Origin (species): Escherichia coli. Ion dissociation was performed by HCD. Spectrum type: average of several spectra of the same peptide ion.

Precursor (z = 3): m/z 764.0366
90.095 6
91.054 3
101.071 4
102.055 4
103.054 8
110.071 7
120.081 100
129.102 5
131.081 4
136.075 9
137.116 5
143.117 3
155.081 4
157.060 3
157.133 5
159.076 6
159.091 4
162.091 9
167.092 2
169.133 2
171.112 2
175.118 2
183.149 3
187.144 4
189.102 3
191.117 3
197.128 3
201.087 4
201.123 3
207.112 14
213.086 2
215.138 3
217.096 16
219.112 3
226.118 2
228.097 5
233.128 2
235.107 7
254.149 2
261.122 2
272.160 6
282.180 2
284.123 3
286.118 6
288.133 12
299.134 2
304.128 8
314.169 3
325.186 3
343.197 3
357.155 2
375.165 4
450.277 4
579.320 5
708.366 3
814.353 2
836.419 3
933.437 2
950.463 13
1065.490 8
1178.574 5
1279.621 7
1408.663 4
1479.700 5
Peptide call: FSSAFSALAETLDNQEER[Label:13C(6)15N(4)]EK[Label:13C(6)15N(2)]
Assignment confidence: near certain
Formula: C85[13C]12H150N20[15N]6O37
Theoretical neutral mass: 2289.0880 Da
Bond coverage: 11 of 19
Source protein: Chain length determinant protein (wzzB, P76372)
Position in protein: 99-118
Organism: Escherichia coli
Residues whose order the peaks leave open: F1-S2, S3-L8, R18-K20
Explained peaks:
ion	m/z
Imm-Q	101.071
Imm-E	102.055
Imm-F	120.081
internal SA-CO	131.081
y1-H2O	137.116
internal SA	159.076
internal TL-CO	187.144
internal AF-CO	191.117
internal TL-H2O	197.128
internal AE	201.087
a2	207.112
internal TL	215.138
b2-H2O	217.096
internal AF	219.112
b2	235.107
internal SAL-H2O	254.149
internal SAL	272.160
b3-H2O	304.128
internal LAE	314.169
internal SALA	343.197
b4-H2O	375.165
y3	450.277
y4	579.320
y5	708.366
y6	836.419
y7-NH3	933.437
y7	950.463
y8	1065.490
y9	1178.574
y10	1279.621
y11	1408.663
y12	1479.700